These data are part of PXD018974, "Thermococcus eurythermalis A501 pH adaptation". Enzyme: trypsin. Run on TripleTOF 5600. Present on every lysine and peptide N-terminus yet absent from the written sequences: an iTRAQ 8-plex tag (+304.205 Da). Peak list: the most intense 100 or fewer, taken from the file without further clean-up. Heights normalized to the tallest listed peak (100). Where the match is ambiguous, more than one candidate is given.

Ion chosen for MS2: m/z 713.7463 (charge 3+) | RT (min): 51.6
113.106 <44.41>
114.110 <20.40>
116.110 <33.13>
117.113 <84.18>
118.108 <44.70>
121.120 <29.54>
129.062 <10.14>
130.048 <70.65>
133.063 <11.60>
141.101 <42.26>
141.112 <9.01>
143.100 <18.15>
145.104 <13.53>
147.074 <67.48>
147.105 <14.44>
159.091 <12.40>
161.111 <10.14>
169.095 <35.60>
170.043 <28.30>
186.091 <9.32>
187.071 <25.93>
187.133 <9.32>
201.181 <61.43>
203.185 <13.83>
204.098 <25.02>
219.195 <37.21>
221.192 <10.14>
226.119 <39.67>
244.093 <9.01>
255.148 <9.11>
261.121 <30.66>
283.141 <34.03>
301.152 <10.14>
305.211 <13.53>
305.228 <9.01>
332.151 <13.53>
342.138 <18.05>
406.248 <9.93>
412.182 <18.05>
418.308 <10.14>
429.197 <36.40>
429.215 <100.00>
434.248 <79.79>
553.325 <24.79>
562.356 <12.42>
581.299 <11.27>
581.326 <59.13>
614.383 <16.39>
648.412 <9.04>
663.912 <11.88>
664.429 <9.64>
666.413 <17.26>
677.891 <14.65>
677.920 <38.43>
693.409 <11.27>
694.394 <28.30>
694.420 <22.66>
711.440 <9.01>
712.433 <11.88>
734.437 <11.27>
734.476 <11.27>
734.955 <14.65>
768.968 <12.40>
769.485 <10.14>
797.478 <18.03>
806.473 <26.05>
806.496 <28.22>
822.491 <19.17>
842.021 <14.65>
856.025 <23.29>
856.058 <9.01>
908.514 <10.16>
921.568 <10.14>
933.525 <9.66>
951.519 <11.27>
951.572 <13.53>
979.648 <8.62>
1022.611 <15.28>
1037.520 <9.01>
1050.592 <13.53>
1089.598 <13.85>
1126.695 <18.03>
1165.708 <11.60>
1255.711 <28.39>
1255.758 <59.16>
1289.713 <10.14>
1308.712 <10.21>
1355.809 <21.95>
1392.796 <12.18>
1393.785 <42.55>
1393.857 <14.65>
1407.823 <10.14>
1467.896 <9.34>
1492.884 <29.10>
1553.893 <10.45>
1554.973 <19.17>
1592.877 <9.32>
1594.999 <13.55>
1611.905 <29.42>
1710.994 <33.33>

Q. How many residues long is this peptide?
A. 15 residues.

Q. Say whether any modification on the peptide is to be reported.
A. No reportable modification.

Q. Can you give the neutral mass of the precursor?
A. It comes to 2138.217 Da, via (m/z − 1.00728) × 3.

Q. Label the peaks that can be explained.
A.
m/z 147.074: y1 +Q
m/z 204.098: y2 +G
m/z 261.121: y3 +G
m/z 332.151: y4 +A
m/z 429.215: y5 +P
m/z 434.248: b1 +E
m/z 581.326: b2 +F
m/z 694.420: b3 +I
m/z 1126.695: b4 +K
m/z 1255.758: b5 +E
m/z 677.920: b6^2+ +V
m/z 1467.896: b7 +L
m/z 734.437: b7^2+
m/z 1554.973: b8 +S
m/z 1611.905: b9 +G
m/z 806.473: b9^2+
m/z 1710.994: b10 +V
m/z 856.025: b10^2+
m/z 130.048: y1-NH3
m/z 187.071: y2-NH3
m/z 244.093: y3-NH3
m/z 412.182: y5-NH3
m/z 768.968: b8-H2O^2+
m/z 769.485: b8-NH3^2+
m/z 797.478: b9-H2O^2+
m/z 406.248: a1
m/z 553.325: a2
m/z 666.413: a3
m/z 141.101: int(PA-CO)
m/z 169.095: int(PA)
m/z 226.119: int(PAG)
m/z 283.141: int(PAGG)
m/z 562.356: int(KE)
m/z 822.491: int(FIKE)
m/z 305.211: cleaved tag
m/z 113.106: tag reporter
m/z 114.110: tag reporter
m/z 116.110: tag reporter
m/z 117.113: tag reporter
m/z 118.108: tag reporter
m/z 121.120: tag reporter

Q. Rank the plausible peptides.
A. EFIKEVLSGVPAGGQ
Conf.: 99%
Alternatives: none close

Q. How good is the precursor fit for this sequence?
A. m/z calculated: 713.7472. Resulting error: -1.2 ppm.

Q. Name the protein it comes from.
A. TBP-interacting protein (TEU_07390, A0A097QUL4), residues 211 to 225.

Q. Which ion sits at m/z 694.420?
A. That's b3 at m/z 694.420, in other words the first 3 residues (EFI), charge 1+.

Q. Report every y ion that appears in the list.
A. y1, y2, y3, y4 and y5.